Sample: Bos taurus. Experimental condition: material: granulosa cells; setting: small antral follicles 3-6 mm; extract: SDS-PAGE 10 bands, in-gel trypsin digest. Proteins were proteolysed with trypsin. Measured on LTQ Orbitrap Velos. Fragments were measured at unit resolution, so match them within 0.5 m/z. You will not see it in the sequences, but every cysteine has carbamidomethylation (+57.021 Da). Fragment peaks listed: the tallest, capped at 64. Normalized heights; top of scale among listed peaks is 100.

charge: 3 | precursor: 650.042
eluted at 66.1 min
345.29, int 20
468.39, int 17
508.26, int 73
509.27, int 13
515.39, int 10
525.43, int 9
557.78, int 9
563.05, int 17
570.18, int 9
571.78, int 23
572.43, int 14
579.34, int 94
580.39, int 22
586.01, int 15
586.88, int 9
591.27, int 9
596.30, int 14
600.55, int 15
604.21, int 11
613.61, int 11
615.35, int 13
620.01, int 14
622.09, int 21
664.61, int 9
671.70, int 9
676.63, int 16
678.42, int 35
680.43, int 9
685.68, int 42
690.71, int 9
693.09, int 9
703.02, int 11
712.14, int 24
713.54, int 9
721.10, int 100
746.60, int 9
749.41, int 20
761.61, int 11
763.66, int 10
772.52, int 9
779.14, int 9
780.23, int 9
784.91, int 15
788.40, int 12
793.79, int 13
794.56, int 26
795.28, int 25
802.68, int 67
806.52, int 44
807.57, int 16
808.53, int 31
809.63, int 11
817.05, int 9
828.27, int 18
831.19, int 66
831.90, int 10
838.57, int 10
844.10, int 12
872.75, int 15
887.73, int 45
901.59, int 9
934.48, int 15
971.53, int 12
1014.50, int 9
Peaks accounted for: 345.29 [y3 +GIR], 508.26 [y4 +Y], 579.34 [y5 +A], 678.42 [y6 +V], 749.41 [y7 +A], 806.52 [y8 +G], 934.48 [y10 +GA], 844.10 [y17²⁺], 872.75 [y18²⁺ +G], 788.40 [b8], 901.59 [b9 +L], 600.55 [b13²⁺], 685.68 [b15²⁺ +AV], 721.10 [b16²⁺ +A], 802.68 [b17²⁺ +Y], 831.19 [b18²⁺ +G], 887.73 [b19²⁺ +I], 509.27 [y4 isotope], 580.39 [y5 isotope], 807.57 [y8 isotope]
Peptide matches:
1) GM(ox)GTALKLLLGAGAVAYGIR (firm)
Chemical formula: C87H150N24O24S | Explained intensity: 56% | Bond coverage: 13 of 19 | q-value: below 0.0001 | Organism: Bos taurus